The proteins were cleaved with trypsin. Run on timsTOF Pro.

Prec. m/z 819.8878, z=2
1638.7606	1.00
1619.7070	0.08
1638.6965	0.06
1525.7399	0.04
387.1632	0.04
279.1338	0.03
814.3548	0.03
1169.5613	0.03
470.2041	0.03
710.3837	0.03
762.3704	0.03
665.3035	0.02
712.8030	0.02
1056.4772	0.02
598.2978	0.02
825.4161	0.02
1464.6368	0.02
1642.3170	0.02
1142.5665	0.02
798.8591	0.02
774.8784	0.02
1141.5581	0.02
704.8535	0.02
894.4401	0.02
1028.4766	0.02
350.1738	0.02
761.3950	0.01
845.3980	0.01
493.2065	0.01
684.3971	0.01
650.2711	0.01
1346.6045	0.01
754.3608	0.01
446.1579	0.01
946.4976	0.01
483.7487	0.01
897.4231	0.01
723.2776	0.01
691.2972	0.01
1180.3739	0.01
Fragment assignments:
ion	m/z
y3	470.2041
y6	814.3548
y11^2	704.8535
y12^2	762.3704
b3	387.1632
b6	710.3837
b7	825.4161
b9	1056.4772
b10	1169.5613
b11^2	665.3035
a9	1028.4766
precursor	1638.7606
Peptide matches:
1. DDRPLIDC[+57.0215]AIC[+57.0215]YK (high)
Mods: carbamidomethylation on C8 and carbamidomethylation on C11
Chemical formula: C69H111N19O23S2
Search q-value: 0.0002